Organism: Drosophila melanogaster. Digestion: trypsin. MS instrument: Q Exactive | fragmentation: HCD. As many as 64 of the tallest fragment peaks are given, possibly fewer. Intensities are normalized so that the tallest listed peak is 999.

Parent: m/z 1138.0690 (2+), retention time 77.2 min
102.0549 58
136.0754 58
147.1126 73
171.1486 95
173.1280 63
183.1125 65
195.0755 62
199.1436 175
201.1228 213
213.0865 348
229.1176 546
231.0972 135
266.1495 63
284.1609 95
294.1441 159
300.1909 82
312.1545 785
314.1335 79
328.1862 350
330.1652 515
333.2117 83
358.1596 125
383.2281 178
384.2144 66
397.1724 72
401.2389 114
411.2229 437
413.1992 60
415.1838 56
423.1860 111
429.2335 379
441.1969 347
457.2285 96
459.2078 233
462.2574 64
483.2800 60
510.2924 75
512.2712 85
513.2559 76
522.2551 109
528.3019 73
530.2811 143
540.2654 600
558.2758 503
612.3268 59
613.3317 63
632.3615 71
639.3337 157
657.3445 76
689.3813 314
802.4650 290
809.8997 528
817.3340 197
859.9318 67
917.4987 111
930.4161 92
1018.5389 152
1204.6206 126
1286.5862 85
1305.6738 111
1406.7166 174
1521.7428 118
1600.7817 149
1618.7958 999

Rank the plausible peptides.
ETVVEVPN[Deamidated]TTWTDIGGLESVK (almost certain, 99%)

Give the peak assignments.
* 147.11 = y1 +K
* 333.21 = y3 +SV
* 462.26 = y4 +E
* 632.36 = y6 +GL
* 689.38 = y7 +G
* 802.47 = y8 +I
* 917.50 = y9 +D
* 1018.54 = y10 +T
* 1204.62 = y11 +W
* 1305.67 = y12 +T
* 1406.72 = y13 +T
* 1521.74 = y14 +N[Deamidated]
* 1618.80 = y15 +P
* 809.90 = y15^2
* 231.10 = b2 +ET
* 330.17 = b3 +V
* 429.23 = b4 +V
* 558.28 = b5 +E
* 657.34 = b6 +V
* 1600.78 = y15-18
* 213.09 = b2-18
* 312.15 = b3-18
* 411.22 = b4-18
* 540.27 = b5-18
* 639.33 = b6-18
* 102.05 = a1
* 401.24 = a4
* 530.28 = a5
* 171.15 = VV-28 internal
* 173.13 = TV-28 internal
* 183.11 = TV-18 internal
* 199.14 = VV internal
* 201.12 = TV internal
* 229.12 = VE internal
* 300.19 = TVV internal
* 314.13 = PN[Deamidated]T internal
* 328.19 = VVE internal
* 413.20 = VPN[Deamidated]T internal
* 415.18 = PN[Deamidated]TT internal
* 441.20 = EVPN[Deamidated] internal

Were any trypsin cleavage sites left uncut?
There are none.